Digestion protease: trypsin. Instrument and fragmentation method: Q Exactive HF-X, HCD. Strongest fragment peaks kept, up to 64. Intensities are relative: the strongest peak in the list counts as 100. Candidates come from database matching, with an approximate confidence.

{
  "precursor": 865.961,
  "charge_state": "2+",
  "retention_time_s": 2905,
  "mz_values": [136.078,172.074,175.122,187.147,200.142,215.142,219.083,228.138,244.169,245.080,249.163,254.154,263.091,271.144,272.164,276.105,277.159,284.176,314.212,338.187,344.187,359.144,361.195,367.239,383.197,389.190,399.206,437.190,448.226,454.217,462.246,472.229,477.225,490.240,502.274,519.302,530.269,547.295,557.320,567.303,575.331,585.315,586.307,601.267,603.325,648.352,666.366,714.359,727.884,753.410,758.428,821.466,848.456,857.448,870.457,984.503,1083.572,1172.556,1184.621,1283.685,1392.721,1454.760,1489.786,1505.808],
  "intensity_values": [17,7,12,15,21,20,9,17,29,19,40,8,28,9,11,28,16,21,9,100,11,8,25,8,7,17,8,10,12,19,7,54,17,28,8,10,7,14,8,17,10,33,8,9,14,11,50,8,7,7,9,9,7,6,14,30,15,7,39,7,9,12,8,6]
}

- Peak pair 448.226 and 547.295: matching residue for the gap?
  The spacing of 99.069 matches valine (V), whose residue mass is 99.068.

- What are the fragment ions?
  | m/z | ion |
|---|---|
| 284.176 | y2 +HK |
| 399.206 | y3 +D |
| 666.366 | y6 +PGI |
| 870.457 | y8 +GF |
| 984.503 | y9 +N |
| 1083.572 | y10 +V |
| 1184.621 | y11 +T |
| 1283.685 | y12 +V |
| 1454.760 | y14 +GN |
| 727.884 | y14 2+ |
| 277.159 | b2 +YI |
| 448.226 | b4 +GN |
| 547.295 | b5 +V |
| 648.352 | y6-H2O |
| 530.269 | b5-NH3 |
| 249.163 | a2 |
| 519.302 | a5 |
| 857.448 | prec-NH3 2+ |
| 271.144 | internal GNV |
| 383.197 | internal PGID |
| 136.078 | imm(Y) |

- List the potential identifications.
  1. YIGNVTVNGFPGIDHK [0.99]

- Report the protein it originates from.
  Pyruvate carboxylase (CNY62_02285, A0A1D2LTM3, Brochothrix thermosphacta), residues 472 to 487; number of other genes with the same peptide: 1.

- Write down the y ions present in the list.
  y2, y3, y6, y8, y9, y10, y11, y12 and y14.

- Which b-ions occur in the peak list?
  b2, b4 and b5.

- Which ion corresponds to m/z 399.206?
  The peak at m/z 399.206 is assigned to y3, which represents the last 3 residues (DHK), charge 1+.